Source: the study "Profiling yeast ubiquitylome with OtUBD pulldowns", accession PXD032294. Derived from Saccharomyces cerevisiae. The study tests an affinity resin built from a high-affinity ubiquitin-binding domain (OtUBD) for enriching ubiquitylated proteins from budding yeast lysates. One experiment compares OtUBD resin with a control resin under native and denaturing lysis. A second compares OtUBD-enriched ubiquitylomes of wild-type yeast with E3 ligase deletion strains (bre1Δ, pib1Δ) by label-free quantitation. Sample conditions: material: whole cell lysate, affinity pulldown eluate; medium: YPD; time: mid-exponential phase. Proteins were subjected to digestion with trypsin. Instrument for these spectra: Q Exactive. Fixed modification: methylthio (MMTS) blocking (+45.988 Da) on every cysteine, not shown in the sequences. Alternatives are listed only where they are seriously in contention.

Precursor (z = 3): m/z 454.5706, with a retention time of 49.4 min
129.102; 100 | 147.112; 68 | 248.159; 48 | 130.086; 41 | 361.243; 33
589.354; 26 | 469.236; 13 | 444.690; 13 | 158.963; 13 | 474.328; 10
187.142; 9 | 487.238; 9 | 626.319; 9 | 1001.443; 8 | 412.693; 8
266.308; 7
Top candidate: (-17.03)-QKKEEM(+15.99)DLITK
Probability correct: 99%
Alternatives: none
Modifications: cyclisation to pyroglutamate on the N-terminus and oxidation on M6
Calculated mass: 1360.6908 Da
Precursor error: -0.6 ppm
Cleavages seen: 5 of 10
From protein: Obg-like ATPase 1 (OLA1, P38219)
Organism: Saccharomyces cerevisiae
Order not fixed by the main ion series: Q1-M6
Labelled peaks: y1-H2O at 129.102; y1-NH3 at 130.086; y1 at 147.112; y2 at 248.159; y3 at 361.243; b7++ at 444.690; y4 at 474.328; y5 at 589.354